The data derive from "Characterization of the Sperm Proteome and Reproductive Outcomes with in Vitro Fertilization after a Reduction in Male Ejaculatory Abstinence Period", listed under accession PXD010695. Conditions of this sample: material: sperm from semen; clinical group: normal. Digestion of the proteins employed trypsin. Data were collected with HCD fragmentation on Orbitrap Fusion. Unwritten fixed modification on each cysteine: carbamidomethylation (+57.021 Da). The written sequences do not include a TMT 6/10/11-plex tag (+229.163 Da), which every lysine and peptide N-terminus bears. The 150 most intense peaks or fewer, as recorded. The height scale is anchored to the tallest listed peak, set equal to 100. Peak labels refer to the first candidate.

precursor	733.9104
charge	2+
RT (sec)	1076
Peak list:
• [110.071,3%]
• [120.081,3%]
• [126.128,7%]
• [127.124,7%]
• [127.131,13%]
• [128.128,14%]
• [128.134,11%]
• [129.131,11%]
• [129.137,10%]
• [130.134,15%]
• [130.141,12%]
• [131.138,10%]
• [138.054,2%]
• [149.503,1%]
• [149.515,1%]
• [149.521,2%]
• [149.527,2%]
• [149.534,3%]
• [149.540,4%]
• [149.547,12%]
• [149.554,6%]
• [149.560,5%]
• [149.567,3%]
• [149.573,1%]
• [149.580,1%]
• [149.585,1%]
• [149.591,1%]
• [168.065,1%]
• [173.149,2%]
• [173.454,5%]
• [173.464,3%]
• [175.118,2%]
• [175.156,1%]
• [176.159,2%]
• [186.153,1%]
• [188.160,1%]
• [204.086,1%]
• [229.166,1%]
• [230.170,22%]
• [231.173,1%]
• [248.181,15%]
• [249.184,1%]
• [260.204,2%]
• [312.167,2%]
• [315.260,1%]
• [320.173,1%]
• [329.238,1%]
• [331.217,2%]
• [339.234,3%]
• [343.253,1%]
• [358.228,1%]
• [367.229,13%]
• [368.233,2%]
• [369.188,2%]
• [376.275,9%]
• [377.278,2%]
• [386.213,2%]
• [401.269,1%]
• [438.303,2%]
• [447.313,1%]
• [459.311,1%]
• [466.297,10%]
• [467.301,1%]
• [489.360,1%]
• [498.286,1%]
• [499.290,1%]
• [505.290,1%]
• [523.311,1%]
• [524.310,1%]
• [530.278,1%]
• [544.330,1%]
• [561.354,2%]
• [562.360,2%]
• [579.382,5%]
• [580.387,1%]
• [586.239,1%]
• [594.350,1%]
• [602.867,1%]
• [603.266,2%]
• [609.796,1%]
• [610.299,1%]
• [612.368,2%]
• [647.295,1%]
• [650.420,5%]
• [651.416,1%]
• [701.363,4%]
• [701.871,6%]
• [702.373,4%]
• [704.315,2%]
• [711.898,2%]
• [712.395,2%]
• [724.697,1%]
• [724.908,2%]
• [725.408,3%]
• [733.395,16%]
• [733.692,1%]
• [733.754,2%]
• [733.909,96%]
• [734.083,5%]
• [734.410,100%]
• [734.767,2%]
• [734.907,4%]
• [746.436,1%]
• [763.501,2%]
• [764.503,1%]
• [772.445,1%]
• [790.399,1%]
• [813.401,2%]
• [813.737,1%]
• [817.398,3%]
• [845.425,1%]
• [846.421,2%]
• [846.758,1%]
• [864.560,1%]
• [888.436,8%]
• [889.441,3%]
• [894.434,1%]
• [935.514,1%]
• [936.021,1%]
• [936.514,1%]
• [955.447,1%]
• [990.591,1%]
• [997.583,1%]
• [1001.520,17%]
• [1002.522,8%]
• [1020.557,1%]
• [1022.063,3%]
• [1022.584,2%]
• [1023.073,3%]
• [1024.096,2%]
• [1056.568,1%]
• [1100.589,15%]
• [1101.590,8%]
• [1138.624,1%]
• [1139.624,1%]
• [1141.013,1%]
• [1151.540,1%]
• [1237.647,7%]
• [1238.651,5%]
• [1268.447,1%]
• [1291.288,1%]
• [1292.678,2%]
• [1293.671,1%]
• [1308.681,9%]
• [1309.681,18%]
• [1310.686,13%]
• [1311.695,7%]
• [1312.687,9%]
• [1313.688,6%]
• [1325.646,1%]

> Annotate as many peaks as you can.
- 175.118: y1
- 386.213: y4
- 603.266: y6
- 704.315: y7
- 817.398: y8
- 888.436: y9
- 1001.520: y10
- 1100.589: y11
- 367.229: b1
- 466.297: b2
- 579.382: b3
- 650.420: b4
- 763.501: b5
- 1138.624: b9
- 312.167: y3-NH3
- 369.188: y4-NH3
- 586.239: y6-NH3
- 339.234: a1
- 438.303: a2
- 724.908: parent-H2O 2+
- 733.909: parent 2+
- 110.071: immonium H
- 230.170: whole tag
- 126.128: reporter
- 127.124: reporter
- 127.131: reporter
- 128.128: reporter
- 128.134: reporter
- 129.131: reporter
- 129.137: reporter
- 130.134: reporter
- 130.141: reporter
- 131.138: reporter
- 231.173: whole tag isotope
- 368.233: b1 isotope
- 467.301: b2 isotope
- 580.387: b3 isotope
- 725.408: parent-H2O 2+ isotope
- 734.410: parent 2+ isotope
- 734.907: parent 2+ 2nd isotope
- 764.503: b5 isotope
- 889.441: y9 isotope
- 1002.522: y10 isotope
- 1101.590: y11 isotope
- 1139.624: b9 isotope

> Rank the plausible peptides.
HVLALTGCGPGR
Estimated probability: 0.99

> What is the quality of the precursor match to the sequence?
Since the calculated m/z is 733.9086, the error works out to +2.4 ppm.

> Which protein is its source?
Protein HGH1 homolog (HGH1, Q9BTY7), residues 44 to 55.

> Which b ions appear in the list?
b1, b2, b3, b4, b5 and b9.

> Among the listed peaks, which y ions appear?
y1, y4, y6, y7, y8, y9, y10 and y11.